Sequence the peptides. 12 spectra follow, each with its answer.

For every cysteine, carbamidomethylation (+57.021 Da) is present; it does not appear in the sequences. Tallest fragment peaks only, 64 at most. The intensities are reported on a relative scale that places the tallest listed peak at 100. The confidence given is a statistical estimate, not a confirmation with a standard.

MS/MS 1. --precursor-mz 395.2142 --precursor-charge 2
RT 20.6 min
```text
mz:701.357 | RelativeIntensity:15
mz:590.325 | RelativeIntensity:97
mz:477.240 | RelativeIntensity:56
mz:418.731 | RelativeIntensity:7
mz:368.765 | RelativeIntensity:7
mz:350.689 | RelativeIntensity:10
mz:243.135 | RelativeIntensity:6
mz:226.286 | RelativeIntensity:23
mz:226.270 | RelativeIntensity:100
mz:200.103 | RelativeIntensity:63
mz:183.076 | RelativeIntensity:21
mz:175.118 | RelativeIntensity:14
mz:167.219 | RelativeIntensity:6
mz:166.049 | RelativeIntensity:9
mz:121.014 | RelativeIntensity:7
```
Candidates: {"AQLGGSTR": "fairly high, 90%"}
Calculated monoisotopic mass: 788.4141 Da
Matched intensity: 63%
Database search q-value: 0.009
Protein match: SAP domain-containing protein (CHLRE_15g635650v5, A0A0M5MUP5)
Annotation: 590.325 = y6, 200.103 = b2, 477.240 = y5, 183.076 = b2-NH3, 701.357 = y7-NH3, 175.118 = y1, 350.689 = y7-H2O 2+

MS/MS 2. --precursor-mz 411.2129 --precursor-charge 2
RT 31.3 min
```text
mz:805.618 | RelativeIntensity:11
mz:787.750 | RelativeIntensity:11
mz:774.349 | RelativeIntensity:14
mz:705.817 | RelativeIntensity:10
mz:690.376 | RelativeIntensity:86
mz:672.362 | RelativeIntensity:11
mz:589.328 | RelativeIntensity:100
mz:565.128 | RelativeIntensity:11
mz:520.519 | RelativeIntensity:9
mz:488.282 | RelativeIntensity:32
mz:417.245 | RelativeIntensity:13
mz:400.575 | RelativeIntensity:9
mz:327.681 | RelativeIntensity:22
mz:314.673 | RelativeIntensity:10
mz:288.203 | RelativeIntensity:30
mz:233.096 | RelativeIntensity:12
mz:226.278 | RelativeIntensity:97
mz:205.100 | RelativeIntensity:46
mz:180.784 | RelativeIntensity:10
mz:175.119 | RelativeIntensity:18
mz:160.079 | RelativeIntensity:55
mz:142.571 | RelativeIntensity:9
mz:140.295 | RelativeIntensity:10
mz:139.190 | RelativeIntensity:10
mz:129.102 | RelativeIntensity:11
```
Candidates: {"MTTAELR": "high, 99%"}
Calculated monoisotopic mass: 820.4113 Da
Matched intensity: 53%
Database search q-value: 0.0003
Protein match: Uncharacterized protein (CHLRE_12g497350v5, A0A2K3D3G3)
Annotation: 589.328 = y5, 690.376 = y6, 205.100 = a2, 488.282 = y4, 288.203 = y2, 175.119 = y1, 417.245 = y3, 233.096 = b2, 672.362 = y6-H2O

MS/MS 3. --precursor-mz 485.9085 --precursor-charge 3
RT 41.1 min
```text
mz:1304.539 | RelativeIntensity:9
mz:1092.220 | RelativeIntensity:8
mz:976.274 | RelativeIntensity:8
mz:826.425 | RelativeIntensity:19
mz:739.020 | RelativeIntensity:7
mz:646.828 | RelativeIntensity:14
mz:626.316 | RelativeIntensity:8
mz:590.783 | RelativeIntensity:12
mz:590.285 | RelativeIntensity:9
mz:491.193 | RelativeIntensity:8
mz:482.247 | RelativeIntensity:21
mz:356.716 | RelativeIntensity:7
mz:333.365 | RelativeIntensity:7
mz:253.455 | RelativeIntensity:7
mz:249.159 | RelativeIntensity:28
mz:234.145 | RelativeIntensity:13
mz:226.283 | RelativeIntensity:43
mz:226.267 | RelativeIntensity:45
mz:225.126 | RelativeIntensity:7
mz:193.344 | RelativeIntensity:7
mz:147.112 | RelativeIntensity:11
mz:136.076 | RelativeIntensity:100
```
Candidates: {"YLSEHSLQYTSK": "high, 99%"}
Calculated monoisotopic mass: 1454.7042 Da
Matched intensity: 59%
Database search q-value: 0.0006
Protein match: T-complex protein 1 subunit eta (CHLRE_01g026550v5, A0A2K3E6E9)
Annotation: 136.076 = Imm-Y, 249.159 = a2, 482.247 = y8 2+, 826.425 = y7, 646.828 = y11 2+, 234.145 = y2, 590.783 = y10 2+ isotope, 147.112 = y1, 590.285 = y10 2+, 626.316 = y5

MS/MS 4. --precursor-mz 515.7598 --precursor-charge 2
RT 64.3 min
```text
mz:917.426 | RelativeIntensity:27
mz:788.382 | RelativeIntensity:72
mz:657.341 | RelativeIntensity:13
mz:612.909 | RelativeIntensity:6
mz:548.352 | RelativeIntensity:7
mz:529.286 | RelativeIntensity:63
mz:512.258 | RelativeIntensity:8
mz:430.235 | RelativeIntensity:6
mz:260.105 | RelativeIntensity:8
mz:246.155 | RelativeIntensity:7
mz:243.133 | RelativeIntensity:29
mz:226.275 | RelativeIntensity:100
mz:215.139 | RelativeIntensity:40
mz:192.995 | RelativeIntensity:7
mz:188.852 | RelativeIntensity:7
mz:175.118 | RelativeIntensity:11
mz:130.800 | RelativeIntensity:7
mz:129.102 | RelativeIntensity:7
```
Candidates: {"IEMQPWAR": "high, 99%"}
Calculated monoisotopic mass: 1029.5066 Da
Matched intensity: 65%
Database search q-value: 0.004
Protein match: Uncharacterized protein (CHLRE_02g093350v5, A0A2K3E1E9)
Annotation: 788.382 = y6, 529.286 = y4, 215.139 = a2, 243.133 = b2, 917.426 = y7, 657.341 = y5, 175.118 = y1, 512.258 = y4-NH3, 260.105 = internal MQ, 246.155 = y2

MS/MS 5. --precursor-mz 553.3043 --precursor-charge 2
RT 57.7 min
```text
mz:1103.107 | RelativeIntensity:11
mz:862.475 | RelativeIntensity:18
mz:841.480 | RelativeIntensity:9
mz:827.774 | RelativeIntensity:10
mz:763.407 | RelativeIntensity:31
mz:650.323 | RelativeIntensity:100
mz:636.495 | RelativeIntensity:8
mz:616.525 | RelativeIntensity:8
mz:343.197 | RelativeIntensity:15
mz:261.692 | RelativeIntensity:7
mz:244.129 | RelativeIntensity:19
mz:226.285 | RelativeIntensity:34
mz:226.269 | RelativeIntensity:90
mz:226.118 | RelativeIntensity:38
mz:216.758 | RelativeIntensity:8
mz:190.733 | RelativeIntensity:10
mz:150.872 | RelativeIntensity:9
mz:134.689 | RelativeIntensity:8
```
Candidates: {"GSVVLPYGTGR": "fairly high, 90%"}
Calculated monoisotopic mass: 1104.5928 Da
Matched intensity: 51%
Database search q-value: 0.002
Protein match: CL1 (CHLRE_06g278090v5, A0A2K3DNS9)
Annotation: 650.323 = y6, 226.118 = b3-H2O, 763.407 = y7, 244.129 = b3, 862.475 = y8, 343.197 = b4

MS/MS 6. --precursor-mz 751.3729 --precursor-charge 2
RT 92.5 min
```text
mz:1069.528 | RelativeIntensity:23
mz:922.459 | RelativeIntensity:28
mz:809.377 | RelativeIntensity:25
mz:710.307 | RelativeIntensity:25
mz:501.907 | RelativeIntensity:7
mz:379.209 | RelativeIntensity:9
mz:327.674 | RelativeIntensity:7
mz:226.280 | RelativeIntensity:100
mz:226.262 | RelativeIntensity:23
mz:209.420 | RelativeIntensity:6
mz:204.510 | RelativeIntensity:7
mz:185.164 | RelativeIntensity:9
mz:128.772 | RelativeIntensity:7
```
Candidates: {"ALTM(+15.99)FLVTDDGFR": "fairly high, 90%"}
Calculated monoisotopic mass: 1500.7283 Da
Matched intensity: 40%
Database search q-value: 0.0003
Protein match: FAS1 domain-containing protein (CHLRE_09g394200v5, A0A2K3DDA0)
Annotation: 922.459 = y8, 809.377 = y7, 710.307 = y6, 1069.528 = y9, 379.209 = y3

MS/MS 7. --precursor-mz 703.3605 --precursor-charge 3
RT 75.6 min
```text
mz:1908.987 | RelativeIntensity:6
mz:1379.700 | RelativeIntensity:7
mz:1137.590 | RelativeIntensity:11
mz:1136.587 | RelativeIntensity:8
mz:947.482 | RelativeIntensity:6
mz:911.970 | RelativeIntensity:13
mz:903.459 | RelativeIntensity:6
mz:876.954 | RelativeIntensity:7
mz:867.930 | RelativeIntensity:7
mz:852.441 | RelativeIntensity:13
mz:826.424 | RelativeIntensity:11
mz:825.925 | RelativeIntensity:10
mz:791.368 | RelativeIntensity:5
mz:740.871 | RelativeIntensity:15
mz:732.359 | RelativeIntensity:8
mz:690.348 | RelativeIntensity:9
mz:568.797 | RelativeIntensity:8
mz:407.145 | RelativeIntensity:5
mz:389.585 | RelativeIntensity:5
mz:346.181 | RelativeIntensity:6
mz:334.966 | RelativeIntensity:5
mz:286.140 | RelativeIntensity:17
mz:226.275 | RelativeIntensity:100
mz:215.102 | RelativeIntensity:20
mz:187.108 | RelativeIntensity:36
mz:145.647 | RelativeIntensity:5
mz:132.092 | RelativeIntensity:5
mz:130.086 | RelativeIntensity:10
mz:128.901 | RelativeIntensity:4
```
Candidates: {"DVAATGLTGWGQVHQLQGNR": "fairly high, 90%"}
Calculated monoisotopic mass: 2107.0559 Da
Matched intensity: 54%
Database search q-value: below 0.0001
Protein match: PB1 domain-containing protein (CHLRE_10g430501v5, A0A2K3D9U2)
Annotation: 187.108 = a2, 215.102 = b2, 286.140 = b3, 740.871 = y13 2+, 852.441 = y7, 911.970 = y17 2+, 826.424 = y15 2+ isotope, 825.925 = y15 2+, 690.348 = y12 2+, 732.359 = y13-NH3 2+, 1136.587 = y10, 568.797 = y10 2+, 1379.700 = y12, 867.930 = y16-NH3 2+, 947.482 = y18 2+, 903.459 = y17-NH3 2+, 346.181 = y3

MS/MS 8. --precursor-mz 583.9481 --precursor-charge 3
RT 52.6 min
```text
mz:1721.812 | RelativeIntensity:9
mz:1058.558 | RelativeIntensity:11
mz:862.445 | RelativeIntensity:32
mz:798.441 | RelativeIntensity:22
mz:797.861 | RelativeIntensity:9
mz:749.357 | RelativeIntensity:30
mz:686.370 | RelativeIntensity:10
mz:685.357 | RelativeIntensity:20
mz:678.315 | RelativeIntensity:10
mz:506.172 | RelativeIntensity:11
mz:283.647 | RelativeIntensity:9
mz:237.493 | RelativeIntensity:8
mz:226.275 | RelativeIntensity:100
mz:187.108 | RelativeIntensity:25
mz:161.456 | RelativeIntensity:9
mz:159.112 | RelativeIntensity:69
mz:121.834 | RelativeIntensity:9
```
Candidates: {"SVSTSDDPVLAQM(+15.99)AAGGK": "fairly high, 90%"}
Calculated monoisotopic mass: 1748.8251 Da
Matched intensity: 56%
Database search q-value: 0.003
Protein match: Eukaryotic translation initiation factor 3 subunit 7 (CHLRE_05g242300v5, A0A2K3DSI2)
Annotation: 159.112 = a2, 862.445 = y9, 749.357 = y8, 187.108 = b2, 798.441 = y9-CH4SO, 685.357 = y8-CH4SO, 1058.558 = y11, 678.315 = y7

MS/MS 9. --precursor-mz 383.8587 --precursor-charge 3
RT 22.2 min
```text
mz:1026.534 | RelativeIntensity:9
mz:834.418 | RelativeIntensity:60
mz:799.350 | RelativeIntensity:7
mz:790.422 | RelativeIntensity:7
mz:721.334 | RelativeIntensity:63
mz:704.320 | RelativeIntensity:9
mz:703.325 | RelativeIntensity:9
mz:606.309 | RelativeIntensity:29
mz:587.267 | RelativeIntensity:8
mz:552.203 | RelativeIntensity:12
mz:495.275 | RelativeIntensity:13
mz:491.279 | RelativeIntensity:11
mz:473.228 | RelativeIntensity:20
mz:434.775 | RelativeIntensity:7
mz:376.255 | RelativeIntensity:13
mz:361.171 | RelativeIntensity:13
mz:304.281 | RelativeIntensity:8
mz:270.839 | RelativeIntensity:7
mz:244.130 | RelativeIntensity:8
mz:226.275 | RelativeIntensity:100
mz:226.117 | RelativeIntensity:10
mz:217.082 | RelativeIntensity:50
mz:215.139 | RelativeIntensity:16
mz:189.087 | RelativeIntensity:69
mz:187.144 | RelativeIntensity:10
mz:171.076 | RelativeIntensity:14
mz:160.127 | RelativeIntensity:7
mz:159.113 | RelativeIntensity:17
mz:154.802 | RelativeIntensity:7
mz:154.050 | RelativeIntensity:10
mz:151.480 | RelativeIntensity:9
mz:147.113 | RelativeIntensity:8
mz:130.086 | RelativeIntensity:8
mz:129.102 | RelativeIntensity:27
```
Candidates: {"VSELDDDKTK": "high, 99%"}
Calculated monoisotopic mass: 1148.5561 Da
Matched intensity: 41%
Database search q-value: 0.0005
Protein match: Uncharacterized protein (CHLRE_06g272850v5, A8HVP7)
Annotation: 721.334 = y6, 834.418 = y7, 606.309 = y5, 129.102 = y1-H2O, 473.228 = y8-H2O 2+, 159.113 = a2, 361.171 = y6 2+, 376.255 = y3, 491.279 = y4, 703.325 = y6-H2O, 147.113 = y1, 130.086 = y1-NH3

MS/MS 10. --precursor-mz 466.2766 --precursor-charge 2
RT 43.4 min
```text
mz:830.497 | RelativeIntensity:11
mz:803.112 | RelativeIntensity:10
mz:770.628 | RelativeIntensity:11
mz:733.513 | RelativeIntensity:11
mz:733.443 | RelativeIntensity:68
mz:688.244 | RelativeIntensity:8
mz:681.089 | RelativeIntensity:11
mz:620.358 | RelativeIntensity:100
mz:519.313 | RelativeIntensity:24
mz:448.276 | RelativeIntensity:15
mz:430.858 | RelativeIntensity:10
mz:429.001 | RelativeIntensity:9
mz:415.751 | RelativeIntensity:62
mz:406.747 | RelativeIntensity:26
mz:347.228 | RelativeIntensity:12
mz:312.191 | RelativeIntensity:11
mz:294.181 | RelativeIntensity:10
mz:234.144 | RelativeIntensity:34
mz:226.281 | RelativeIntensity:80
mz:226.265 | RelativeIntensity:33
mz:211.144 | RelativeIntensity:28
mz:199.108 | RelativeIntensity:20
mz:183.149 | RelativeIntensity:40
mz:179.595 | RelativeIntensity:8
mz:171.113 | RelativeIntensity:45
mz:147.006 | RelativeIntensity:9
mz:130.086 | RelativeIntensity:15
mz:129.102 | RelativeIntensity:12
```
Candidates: {"TPIAAFRR": "fairly high, 90%"}
Calculated monoisotopic mass: 930.5399 Da
Matched intensity: 54%
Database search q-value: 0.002
Protein match: Uncharacterized protein (CHLRE_17g699150v5, A0A2K3CNT2)
Annotation: 620.358 = y5, 733.443 = y6, 415.751 = y7 2+, 171.113 = a2, 183.149 = internal PI-CO, 211.144 = internal PI, 199.108 = b2, 312.191 = b3, 830.497 = y7, 294.181 = b3-H2O

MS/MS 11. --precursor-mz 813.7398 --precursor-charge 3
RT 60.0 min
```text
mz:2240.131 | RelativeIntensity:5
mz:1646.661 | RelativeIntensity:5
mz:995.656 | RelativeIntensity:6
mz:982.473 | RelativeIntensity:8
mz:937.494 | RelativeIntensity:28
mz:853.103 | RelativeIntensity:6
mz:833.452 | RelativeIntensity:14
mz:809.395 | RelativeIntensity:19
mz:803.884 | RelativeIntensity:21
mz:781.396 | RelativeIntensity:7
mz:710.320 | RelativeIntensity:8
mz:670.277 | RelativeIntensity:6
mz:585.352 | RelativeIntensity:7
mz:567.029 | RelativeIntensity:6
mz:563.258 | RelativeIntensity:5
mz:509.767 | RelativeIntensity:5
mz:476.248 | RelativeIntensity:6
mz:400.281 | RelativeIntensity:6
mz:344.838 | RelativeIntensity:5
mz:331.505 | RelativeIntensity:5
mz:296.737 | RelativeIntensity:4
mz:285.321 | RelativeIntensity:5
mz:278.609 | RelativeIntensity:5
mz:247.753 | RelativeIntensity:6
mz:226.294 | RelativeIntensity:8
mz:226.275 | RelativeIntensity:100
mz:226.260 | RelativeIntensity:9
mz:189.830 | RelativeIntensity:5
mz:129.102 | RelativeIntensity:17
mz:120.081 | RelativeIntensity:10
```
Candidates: {"RYQDFVKPGSANQDPIFTNNK": "fairly high, 90%"}
Calculated monoisotopic mass: 2438.1979 Da
Matched intensity: 39%
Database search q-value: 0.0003
Annotation: 937.494 = b7, 803.884 = b14 2+, 809.395 = b6, 129.102 = y1-H2O, 833.452 = y7, 120.081 = Imm-F, 710.320 = b5, 781.396 = a6, 476.248 = y4, 563.258 = b4

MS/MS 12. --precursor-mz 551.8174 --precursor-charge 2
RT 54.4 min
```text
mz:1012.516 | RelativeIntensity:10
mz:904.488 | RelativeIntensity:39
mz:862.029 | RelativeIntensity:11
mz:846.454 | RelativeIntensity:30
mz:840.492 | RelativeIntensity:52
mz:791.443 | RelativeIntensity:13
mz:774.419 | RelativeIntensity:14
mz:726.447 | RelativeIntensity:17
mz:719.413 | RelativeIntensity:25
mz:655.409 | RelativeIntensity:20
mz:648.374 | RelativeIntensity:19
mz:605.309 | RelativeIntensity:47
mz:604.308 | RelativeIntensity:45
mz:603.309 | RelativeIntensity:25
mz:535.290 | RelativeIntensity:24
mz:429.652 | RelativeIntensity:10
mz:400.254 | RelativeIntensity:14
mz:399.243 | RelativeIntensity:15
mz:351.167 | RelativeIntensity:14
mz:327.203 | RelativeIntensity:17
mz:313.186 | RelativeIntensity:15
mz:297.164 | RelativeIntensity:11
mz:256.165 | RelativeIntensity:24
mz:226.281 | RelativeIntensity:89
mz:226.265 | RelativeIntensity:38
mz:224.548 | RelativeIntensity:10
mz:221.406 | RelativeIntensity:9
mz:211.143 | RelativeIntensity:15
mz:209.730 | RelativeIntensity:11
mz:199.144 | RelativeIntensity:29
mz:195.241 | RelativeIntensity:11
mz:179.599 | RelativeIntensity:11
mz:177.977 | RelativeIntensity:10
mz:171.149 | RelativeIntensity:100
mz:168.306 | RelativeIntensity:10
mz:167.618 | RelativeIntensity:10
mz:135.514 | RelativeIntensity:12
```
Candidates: {"VVNAALALGM(+15.99)K": "high, 99%"}
Calculated monoisotopic mass: 1101.6216 Da
Matched intensity: 47%
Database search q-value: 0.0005
Annotation: 171.149 = a2, 840.492 = y9-CH4SO, 904.488 = y9, 199.144 = b2, 719.413 = y7, 256.165 = internal AAL, 535.290 = y5, 655.409 = y7-CH4SO, 648.374 = y6, 327.203 = internal AALA, 726.447 = y8-CH4SO, 313.186 = b3, 400.254 = y4-CH4SO, 351.167 = y3

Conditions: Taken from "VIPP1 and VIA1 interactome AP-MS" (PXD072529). Species listed for the study: Synechocystis sp. PCC 6803 and Chlamydomonas reinhardtii. Sample details: extract: co-immunoprecipitation eluate, in-gel trypsin digest. enzyme=trypsin. The peptide ions were fragmented by HCD.